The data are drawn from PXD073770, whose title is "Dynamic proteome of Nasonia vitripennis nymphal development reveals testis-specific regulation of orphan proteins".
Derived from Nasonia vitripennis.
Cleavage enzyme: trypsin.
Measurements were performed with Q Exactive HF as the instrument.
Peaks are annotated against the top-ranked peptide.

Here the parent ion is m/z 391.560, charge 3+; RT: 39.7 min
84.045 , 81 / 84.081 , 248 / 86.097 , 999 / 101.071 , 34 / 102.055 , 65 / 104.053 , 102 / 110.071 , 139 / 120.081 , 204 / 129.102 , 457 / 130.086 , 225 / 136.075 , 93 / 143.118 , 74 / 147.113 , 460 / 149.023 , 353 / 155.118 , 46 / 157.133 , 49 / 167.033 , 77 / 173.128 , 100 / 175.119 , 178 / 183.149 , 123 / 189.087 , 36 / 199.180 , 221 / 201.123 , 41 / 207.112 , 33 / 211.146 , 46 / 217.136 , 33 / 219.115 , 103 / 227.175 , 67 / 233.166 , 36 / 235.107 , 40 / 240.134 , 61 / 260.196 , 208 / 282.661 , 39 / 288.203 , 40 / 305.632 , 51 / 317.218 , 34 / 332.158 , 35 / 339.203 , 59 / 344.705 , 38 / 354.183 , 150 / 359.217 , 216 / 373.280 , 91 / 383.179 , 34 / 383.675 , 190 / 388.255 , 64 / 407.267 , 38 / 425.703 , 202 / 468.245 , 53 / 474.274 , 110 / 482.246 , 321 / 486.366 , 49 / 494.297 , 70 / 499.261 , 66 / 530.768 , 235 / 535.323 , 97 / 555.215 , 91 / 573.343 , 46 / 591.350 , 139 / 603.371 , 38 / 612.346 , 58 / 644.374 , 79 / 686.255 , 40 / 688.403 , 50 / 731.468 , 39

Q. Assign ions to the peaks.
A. 86.10 -> imm(L/I), 147.11 -> y1, 129.10 -> y1-H2O, 84.08 -> imm(K-NH3), 130.09 -> y1-NH3, 260.20 -> y2, 120.08 -> b2-H2O^2+, 591.35 -> y5, 84.05 -> imm(E-H2O), 494.30 -> y4, 102.06 -> imm(E), 240.13 -> b2-NH3, 339.20 -> b3-NH3, 468.25 -> b4-NH3, 688.40 -> y6, 573.34 -> y5-H2O, 282.66 -> b5-H2O^2+, 407.27 -> y3, 344.71 -> y6^2+, 332.16 -> int. PSF, 101.07 -> a1

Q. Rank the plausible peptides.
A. {"QKVEPPSFLK": 0.99}

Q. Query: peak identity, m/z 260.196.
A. The m/z 260.196 peak is y2, meaning the last 2 residues (LK), charge 1+.

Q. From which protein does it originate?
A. Obscurin (A0A7M7QAM3), residues 4277 to 4286; it is shared, with other genes numbering 8.

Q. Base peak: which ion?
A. The peak at m/z 86.097 is the ion imm(L/I), which here means the immonium ion of leucine or isoleucine.

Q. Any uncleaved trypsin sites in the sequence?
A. Number missed: 1, directly after K2.